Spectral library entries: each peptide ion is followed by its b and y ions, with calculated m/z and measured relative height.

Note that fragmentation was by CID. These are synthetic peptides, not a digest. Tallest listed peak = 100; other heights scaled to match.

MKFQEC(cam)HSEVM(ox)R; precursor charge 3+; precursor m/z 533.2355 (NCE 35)
(260.143,6) b2+
(387.682,2) y6++
(407.211,3) b3+
(421.223,2) y3+
(467.697,12) y7++
(481.205,5) b7++
(524.721,20) b8++
(550.265,3) y4+
(589.242,2) b9++
(596.248,4) y9++
(637.297,17) y5+
(638.776,11) b10++
(664.312,3) b5+
(669.782,100) y10++
(712.294,2) b11++
(733.829,14) y11++
(774.356,1) y6+
(1063.430,1) y8+

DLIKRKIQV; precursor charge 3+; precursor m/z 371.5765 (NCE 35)
(118.086,2) y1+
(229.118,10) b2+
(322.216,2) y5++
(377.750,2) b6++
(386.264,13) y6++
(434.292,18) b7++
(442.806,100) y7++
(498.322,34) b8++
(499.348,10) y8++

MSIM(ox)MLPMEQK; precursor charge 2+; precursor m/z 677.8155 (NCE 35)
(219.080,2) b2+
(275.171,5) y2+
(332.164,10) b3+
(404.214,7) y3+
(438.720,3) y7++
(479.199,9) b4+
(512.237,7) y8++
(535.254,4) y4+
(568.779,30) y9++
(610.240,15) b5+
(612.295,10) y10++
(632.307,100) y5+
(723.324,32) b6+
(745.391,34) y6+
(820.377,5) b7+
(876.432,24) y7+
(951.417,9) b8+
(1023.467,40) y8+
(1080.460,13) b9+
(1136.551,6) y9+
(1208.518,15) b10+
(1223.583,5) y10+

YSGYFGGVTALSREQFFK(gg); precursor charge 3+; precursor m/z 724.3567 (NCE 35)
(251.103,4) b2+
(261.156,3) y1+
(308.124,2) b3+
(408.224,6) y2+
(471.187,2) b4+
(555.293,4) y3+
(618.256,4) b5+
(620.328,1) y9++
(670.852,2) y10++
(680.338,3) b13++
(748.896,3) y12++
(777.407,16) y13++
(812.394,1) y5+
(831.367,1) b8+
(850.941,53) y14++
(882.423,2) b16++
(932.415,8) b9+
(955.957,3) b17++
(960.984,100) y16++
(968.495,1) y6+
(1004.500,29) y17++
(1055.527,2) y7+
(1168.611,1) y8+

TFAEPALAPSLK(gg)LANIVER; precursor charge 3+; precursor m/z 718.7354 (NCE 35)
(249.123,14) b2+
(304.162,1) y2+
(320.160,10) b3+
(403.230,4) y3+
(449.203,19) b4+
(516.314,1) y4+
(528.812,1) y8++
(617.293,1) b6+
(628.870,2) y10++
(630.357,4) y5+
(677.396,13) y11++
(701.394,4) y6+
(730.377,2) b7+
(769.457,4) y13++
(801.414,3) b8+
(804.975,4) y14++
(814.478,3) y7+
(853.502,100) y15++
(918.023,11) y16++
(953.541,52) y17++
(1027.076,1) y18++
(1353.785,3) y11+

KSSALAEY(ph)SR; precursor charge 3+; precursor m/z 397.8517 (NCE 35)
(175.119,3) y1+
(216.134,5) b2+
(244.147,9) b5++
(253.094,3) y3++
(262.151,14) y2+
(279.666,50) b6++
(303.166,1) b3+
(317.615,62) y4++
(344.187,65) b7++
(353.134,87) y5++
(374.203,22) b4+
(409.676,2) y6++
(445.194,3) y7++
(465.702,17) b8++
(487.287,100) b5+
(488.710,28) y8++
(505.181,59) y3+
(509.218,1) b9++
(532.226,3) y9++
(558.325,44) b6+
(634.223,47) y4+
(687.367,3) b7+
(705.260,11) y5+

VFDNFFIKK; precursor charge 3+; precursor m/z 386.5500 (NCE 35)
(147.113,2) y1+
(247.144,15) b2+
(268.184,2) y4++
(341.718,1) y5++
(362.171,1) b3+
(398.739,10) y6++
(456.253,100) y7++
(476.214,2) b4+
(529.787,92) y8++
(535.360,4) y4+
(623.282,3) b5+